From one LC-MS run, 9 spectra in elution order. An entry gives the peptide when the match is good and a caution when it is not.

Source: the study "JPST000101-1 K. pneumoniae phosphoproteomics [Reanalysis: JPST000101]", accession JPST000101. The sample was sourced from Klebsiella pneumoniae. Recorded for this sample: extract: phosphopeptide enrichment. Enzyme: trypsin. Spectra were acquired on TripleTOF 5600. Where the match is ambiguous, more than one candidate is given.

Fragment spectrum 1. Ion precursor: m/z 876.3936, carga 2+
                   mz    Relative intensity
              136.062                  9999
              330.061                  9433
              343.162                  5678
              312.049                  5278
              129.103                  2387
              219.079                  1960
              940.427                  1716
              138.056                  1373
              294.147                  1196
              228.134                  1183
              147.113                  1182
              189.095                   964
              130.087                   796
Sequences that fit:
  LNDIEYHESIDEM(ox)K (90%)
Precursor neutral mass: 1750.773 Da
Ions assigned:
y1-H2O 129.10
y1-NH3 130.09
y1 147.11
b2 228.13
y2 294.15
b3 343.16

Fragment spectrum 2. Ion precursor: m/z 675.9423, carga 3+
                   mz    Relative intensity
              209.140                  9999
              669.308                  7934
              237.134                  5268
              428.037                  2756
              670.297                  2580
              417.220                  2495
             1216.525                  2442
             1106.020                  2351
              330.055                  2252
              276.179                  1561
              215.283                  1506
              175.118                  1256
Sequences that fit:
  HVDTVC(cam)IS(ph)SYDHDNQR (45%)
  HVDTVC(cam)ISS(ph)YDHDNQR (30%)
  HVDT(ph)VC(cam)ISSYDHDNQR (10%)
Too few site-determining ions to place the modification firmly.
Taxon: Klebsiella pneumoniae
Precursor neutral mass: 2024.805 Da
Ions assigned under the best match:
y1 175.12
a2 209.14
b2 237.13
y3 417.22
y5 669.31
y10-H3PO4 1216.53

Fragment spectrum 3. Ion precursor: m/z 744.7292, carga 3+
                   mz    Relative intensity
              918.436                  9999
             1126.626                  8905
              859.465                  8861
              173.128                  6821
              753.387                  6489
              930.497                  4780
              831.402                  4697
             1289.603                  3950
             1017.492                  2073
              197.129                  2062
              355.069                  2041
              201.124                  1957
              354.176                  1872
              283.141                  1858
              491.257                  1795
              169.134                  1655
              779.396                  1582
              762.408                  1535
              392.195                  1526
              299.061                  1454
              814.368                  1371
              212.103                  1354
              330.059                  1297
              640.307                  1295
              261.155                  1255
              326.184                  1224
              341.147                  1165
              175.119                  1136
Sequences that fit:
  ISHSSLQPGGAAPVAPSALSAGTR (90%)
Precursor neutral mass: 2231.166 Da
Ions assigned:
internal PV-CO 169.13
a2 173.13
y1 175.12
internal PV 197.13
b2 201.12
internal PGG 212.10
internal QPG 283.14
internal PGGAA 354.18
y5 491.26
b7 753.39
y8 762.41
b17(2+) 779.40
y9 859.47
y10 930.50
y12 1126.63

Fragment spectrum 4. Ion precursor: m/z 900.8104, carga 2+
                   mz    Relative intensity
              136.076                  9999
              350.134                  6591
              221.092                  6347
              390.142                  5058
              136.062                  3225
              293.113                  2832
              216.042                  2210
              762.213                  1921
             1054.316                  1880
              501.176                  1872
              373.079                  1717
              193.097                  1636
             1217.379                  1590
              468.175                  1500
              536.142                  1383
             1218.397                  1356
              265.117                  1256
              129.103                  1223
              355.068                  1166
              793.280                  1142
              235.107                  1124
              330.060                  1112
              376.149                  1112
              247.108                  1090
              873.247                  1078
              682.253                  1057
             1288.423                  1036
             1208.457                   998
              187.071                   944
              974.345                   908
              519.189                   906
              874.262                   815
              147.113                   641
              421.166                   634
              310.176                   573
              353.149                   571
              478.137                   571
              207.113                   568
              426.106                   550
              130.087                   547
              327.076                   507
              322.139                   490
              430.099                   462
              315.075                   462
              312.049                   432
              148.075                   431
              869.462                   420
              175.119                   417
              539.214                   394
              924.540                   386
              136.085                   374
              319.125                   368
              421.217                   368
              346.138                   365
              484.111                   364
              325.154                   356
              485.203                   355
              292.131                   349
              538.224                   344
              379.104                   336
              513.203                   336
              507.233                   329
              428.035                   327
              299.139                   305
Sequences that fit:
  YGEYAYYEY(ph)EY(ph)K (65%)
  YGEYAYY(ph)EYEY(ph)K (20%)
  YGEYAY(ph)YEYEY(ph)K (10%)
Too few site-determining ions to place the modification firmly.
Precursor neutral mass: 1799.606 Da
Ions assigned under the best match:
y1-H2O 129.10
y1-NH3 130.09
imm Y 136.08
y1 147.11
internal GE 187.07
a2 193.10
internal YA-CO 207.11
imm Y(ph) 216.04
b2 221.09
internal YA 235.11
internal EY-CO 265.12
internal EY 293.11
a3 322.14
b3 350.13
internal EY(ph)-H2O 355.07
internal EY(ph) 373.08
y2 390.14
a4 485.20
y3-H2O 501.18
b4 513.20
y3 519.19
internal YEY(ph) 536.14
y4 762.21
y5-H2O 873.25
y6 1054.32
y7 1217.38
y8 1288.42

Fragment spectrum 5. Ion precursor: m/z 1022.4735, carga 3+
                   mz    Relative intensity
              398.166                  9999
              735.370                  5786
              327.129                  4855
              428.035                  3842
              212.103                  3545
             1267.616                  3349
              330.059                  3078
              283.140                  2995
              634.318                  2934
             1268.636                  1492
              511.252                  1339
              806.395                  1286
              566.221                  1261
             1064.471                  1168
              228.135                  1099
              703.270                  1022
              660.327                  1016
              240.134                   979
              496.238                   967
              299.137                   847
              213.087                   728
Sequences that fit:
  DPNAIPSDEHHFTLNSPNSWAPAAYDAK (90%)
Precursor neutral mass: 3064.399 Da
Ions assigned:
internal PN 212.10
b2 213.09
internal LN 228.14
internal APA 240.13
internal PNA 283.14
a3 299.14
b3 327.13
b4 398.17
y4 496.24
b5 511.25
internal PSDEH 566.22
y7 735.37
y8 806.40

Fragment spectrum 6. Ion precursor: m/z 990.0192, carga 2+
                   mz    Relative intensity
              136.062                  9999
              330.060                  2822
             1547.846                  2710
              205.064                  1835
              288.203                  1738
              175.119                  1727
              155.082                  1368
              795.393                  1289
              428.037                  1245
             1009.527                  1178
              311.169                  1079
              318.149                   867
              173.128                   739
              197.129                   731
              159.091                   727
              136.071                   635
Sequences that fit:
  GM(ox)LNPGSALLTLSYLGAER (90%)
Precursor neutral mass: 1978.024 Da
Ions assigned:
y1 175.12
b2 205.06
b3 318.15
y7 795.39
y9 1009.53
y15 1547.85

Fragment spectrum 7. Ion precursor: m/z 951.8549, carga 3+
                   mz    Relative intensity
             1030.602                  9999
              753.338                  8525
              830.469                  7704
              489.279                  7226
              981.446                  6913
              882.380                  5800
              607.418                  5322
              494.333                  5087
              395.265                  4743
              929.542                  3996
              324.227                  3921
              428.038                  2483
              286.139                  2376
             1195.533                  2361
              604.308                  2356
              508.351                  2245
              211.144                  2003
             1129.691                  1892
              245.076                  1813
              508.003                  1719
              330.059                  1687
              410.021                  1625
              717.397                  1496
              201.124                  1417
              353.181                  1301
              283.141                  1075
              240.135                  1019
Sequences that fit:
  LPLIAVPTTAGTGSETTNVTVIIDAVSGR (90%)
Precursor neutral mass: 2852.543 Da
Ions assigned:
internal VT 201.12
b2 211.14
b3 324.23
internal PLIA 395.27
y5 489.28
internal PLIAV 494.33
b5 508.35
y6 604.31
b6 607.42
y7 717.40
y8 830.47
y9 929.54
y10 1030.60
Further peaks fit a co-eluting peptide: EGVITVEDGTGLEDELDVVEGMQFDR (3+, m/z 951.44): b3 286.14, y6 753.34, y7 882.38, y8 981.45

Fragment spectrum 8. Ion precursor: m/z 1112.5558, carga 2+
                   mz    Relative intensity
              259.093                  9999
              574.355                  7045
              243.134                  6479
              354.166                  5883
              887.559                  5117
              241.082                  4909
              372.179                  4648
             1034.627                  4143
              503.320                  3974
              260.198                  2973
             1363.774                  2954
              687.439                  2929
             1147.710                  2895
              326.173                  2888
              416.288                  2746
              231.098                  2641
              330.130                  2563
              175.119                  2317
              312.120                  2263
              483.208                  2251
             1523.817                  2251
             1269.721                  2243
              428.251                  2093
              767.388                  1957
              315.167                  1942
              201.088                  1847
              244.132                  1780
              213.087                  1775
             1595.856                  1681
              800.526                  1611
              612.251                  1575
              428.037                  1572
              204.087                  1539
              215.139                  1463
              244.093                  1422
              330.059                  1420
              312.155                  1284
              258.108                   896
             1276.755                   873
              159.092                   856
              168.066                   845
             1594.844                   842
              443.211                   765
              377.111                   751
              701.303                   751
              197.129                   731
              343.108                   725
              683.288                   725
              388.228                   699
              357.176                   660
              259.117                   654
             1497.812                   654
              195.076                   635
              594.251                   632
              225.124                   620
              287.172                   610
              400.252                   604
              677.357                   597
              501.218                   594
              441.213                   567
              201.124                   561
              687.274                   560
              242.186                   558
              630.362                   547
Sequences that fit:
  EELEEAC(cam)SELFSLIASGVIK (99%)
Precursor neutral mass: 2223.097 Da
Ions assigned:
internal EA 201.09
internal SL 201.12
internal EL-CO 215.14
internal EL-H2O 225.12
a2 231.10
b2-H2O 241.08
y2-H2O 242.19
internal EL 243.13
b2 259.09
y2 260.20
internal EEA-H2O 312.12
internal ASGV 315.17
internal EEA 330.13
b3-H2O 354.17
b3 372.18
internal C(cam)SE 377.11
y4 416.29
b4-H2O 483.21
b4 501.22
y5 503.32
y6 574.36
b5-H2O 612.25
y12-NH3(2+) 630.36
b6-H2O 683.29
y7 687.44
b6 701.30
y8 800.53
y9 887.56
y10 1034.63
y11 1147.71
y12 1276.76
y13 1363.77
y14 1523.82
y15 1594.84

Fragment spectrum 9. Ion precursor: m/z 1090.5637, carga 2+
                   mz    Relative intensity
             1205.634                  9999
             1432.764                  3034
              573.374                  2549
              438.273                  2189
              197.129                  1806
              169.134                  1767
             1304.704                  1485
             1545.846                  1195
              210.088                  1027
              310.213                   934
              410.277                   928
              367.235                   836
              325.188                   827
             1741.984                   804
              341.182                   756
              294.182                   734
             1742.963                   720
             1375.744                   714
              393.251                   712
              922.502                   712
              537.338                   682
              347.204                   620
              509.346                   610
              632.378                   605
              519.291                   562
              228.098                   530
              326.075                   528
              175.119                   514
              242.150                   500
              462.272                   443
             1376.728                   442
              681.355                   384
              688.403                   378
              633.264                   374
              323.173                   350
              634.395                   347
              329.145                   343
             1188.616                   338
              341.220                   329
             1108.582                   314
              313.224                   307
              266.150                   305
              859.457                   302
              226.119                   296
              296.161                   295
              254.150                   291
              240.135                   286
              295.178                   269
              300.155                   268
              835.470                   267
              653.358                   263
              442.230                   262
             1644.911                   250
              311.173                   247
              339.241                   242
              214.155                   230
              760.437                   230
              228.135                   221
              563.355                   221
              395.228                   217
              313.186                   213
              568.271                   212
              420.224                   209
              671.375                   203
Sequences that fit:
  GST(ph)LPVLGAVPWSFDLIATR (75%)
  GS(ph)TLPVLGAVPWSFDLIATR (20%)
Too few site-determining ions to place the modification firmly.
Precursor neutral mass: 2179.113 Da
Ions assigned under the best match:
internal PV-CO 169.13
y1 175.12
internal PV 197.13
b3-H3PO4 228.10
internal GAV 228.14
internal LGA 242.15
internal LPV 310.21
internal GAVP 325.19
b3 326.08
b4-H3PO4 341.18
internal VLGA 341.22
y3 347.20
internal PVLG 367.24
internal PVLGA 438.27
internal PVLGAV 537.34
y5 573.37
internal PWSFD 633.26
y6-NH3 671.38
y6 688.40
y7 835.47
y8 922.50
y9 1108.58
y10-NH3 1188.62
y10 1205.63
y11 1304.70
y12 1375.74
y13 1432.76
y14 1545.85
y15 1644.91
y16 1741.98